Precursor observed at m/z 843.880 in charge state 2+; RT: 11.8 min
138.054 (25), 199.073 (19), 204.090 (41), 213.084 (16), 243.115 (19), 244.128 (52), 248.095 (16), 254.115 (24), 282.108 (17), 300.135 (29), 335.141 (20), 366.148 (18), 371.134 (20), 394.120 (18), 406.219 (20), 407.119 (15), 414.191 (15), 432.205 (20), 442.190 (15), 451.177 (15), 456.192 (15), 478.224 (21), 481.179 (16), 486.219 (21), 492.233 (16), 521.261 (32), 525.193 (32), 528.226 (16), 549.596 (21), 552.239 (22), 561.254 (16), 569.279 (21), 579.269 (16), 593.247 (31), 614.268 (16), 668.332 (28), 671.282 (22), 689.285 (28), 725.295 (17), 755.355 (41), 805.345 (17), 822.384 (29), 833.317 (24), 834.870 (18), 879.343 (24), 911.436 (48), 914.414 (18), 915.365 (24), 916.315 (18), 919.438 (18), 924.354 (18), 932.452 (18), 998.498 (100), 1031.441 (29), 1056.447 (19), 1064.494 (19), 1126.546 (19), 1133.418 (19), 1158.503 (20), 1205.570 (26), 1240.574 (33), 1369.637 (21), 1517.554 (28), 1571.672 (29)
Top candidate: DTTENQSGVSFDKTSA [99%]
PTMs: none
Elemental formula: C68H107N19O31
Matched intensity: 42%
Bonds covered: 11 of 15
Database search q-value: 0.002
Protein match: Sodium/potassium-transporting ATPase subunit alpha-1 (ATP1A1, P05023)
Location: 401-416
Species: Homo sapiens
Stretches of unproven order: K13-A16
Ion assignments:
138.054 25 ?
199.073 19 b2-H2O
204.090 41 ?
213.084 16 ?
243.115 19 ?
244.128 52 internal SGV
248.095 16 ?
254.115 24 ?
282.108 17 ?
300.135 29 ?
335.141 20 ?
366.148 18 ?
371.134 20 ?
394.120 18 ?
406.219 20 y4
407.119 15 ?
414.191 15 ?
432.205 20 internal DKTS
442.190 15 ?
451.177 15 ?
456.192 15 ?
478.224 21 internal SFDK
481.179 16 ?
486.219 21 ?
492.233 16 ?
521.261 32 y5
525.193 32 ?
528.226 16 ?
549.596 21 ?
552.239 22 ?
561.254 16 ?
569.279 21 ?
579.269 16 ?
593.247 31 ?
614.268 16 ?
668.332 28 y6
671.282 22 b6-H2O
689.285 28 b6
725.295 17 ?
755.355 41 y7
805.345 17 a8
822.384 29 ?
833.317 24 b8
834.870 18 prec-H2O(2+)
879.343 24 ?
911.436 48 y9
914.414 18 b9-H2O
915.365 24 b9-NH3
916.315 18 ?
919.438 18 ?
924.354 18 ?
932.452 18 ?
998.498 100 y10
1031.441 29 ?
1056.447 19 ?
1064.494 19 ?
1126.546 19 y11
1133.418 19 ?
1158.503 20 ?
1205.570 26 ?
1240.574 33 y12
1369.637 21 y13
1517.554 28 ?
1571.672 29 y15

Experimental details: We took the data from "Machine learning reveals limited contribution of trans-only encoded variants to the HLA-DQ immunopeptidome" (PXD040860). Organism: Homo sapiens. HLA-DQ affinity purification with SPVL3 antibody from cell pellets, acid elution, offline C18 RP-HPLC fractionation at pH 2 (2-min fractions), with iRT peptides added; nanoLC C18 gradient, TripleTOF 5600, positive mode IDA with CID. Sample conditions: run type: fraction series; strain: IHW09031; material: HLA-homozygous B lymphoblastoid cells; medium: RPMI with 15% fetal bovine serum and sodium pyruvate; extract: HLA-DQ-bound peptides (SPVL3 antibody affinity eluate); fraction: RP-HPLC fraction 16. There was no protease digestion in this experiment. Data acquired on TripleTOF 5600.